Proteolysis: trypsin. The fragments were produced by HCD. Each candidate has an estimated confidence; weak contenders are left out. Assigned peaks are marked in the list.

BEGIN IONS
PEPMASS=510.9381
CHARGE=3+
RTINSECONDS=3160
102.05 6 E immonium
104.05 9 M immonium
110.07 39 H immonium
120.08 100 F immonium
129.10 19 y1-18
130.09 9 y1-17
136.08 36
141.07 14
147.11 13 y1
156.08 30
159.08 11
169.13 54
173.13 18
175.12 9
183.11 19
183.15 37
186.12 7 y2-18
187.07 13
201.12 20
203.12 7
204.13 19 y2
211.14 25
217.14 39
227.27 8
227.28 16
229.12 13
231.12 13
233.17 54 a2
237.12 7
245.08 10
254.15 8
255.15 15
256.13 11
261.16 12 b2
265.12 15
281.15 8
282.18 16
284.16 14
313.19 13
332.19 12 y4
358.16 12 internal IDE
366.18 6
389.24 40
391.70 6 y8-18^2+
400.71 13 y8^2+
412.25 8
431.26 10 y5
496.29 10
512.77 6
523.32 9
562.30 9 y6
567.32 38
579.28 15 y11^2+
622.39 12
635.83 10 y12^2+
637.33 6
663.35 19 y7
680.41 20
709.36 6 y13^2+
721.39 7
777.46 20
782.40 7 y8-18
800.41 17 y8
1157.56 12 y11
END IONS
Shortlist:
#1 LFIDELHTMVGAGK (confidence 99%)
Chemical formula: C69H111N17O20S
Monoisotopic mass: 1529.7912 Da
Error: +0.8 ppm
Explained intensity: 39%
Bonds covered: 10 of 13
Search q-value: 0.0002